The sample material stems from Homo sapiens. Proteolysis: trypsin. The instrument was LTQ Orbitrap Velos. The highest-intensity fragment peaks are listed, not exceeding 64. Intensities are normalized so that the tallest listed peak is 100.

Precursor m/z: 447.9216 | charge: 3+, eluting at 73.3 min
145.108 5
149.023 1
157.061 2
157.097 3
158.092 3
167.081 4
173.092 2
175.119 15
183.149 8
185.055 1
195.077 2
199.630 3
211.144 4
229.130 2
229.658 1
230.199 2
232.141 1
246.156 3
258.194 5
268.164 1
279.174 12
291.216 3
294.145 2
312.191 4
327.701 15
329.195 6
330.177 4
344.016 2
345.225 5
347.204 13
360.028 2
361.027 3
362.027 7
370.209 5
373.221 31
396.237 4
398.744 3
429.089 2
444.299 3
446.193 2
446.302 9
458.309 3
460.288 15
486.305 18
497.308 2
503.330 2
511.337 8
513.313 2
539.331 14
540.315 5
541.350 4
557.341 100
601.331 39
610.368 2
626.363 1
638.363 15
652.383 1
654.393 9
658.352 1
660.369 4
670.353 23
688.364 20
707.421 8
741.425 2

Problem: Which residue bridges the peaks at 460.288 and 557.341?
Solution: Delta = 97.053; match: proline (P) (residue mass 97.053).

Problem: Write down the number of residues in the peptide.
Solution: Number of residues: 11.

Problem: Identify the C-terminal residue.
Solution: That is arginine (R).

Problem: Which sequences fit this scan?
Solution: [iTRAQ4plex]-LDIDSPPITAR
Posterior probability: 0.99

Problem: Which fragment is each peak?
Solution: y1 = 175.12; y2 = 246.16; y3 = 347.20; y4 = 460.29; y5 = 557.34; y5^2+ = 279.17; y6 = 654.39; y6^2+ = 327.70; y7 = 741.43; b1 = 258.19; b2 = 373.22; b3 = 486.31; b4 = 601.33; b5 = 688.36; y1-NH3 = 158.09; y2-NH3 = 229.13; y3-H2O = 329.20; y3-NH3 = 330.18; y5-H2O = 539.33; y5-NH3 = 540.32; b5-H2O = 670.35; a1 = 230.20; a2 = 345.23; a3 = 458.31; a5 = 660.37; int(TA) = 173.09; int(PI-CO) = 183.15; int(PI) = 211.14; int(PIT) = 312.19; whole tag = 145.11

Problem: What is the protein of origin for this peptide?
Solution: Pyruvate kinase PKM (PKM, P14618), residues 33 to 43.

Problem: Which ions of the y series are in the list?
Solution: y1, y2, y3, y4, y5, y6 and y7.

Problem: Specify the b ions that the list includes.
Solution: b1, b2, b3, b4 and b5.

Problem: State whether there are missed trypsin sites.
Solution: The peptide contains none.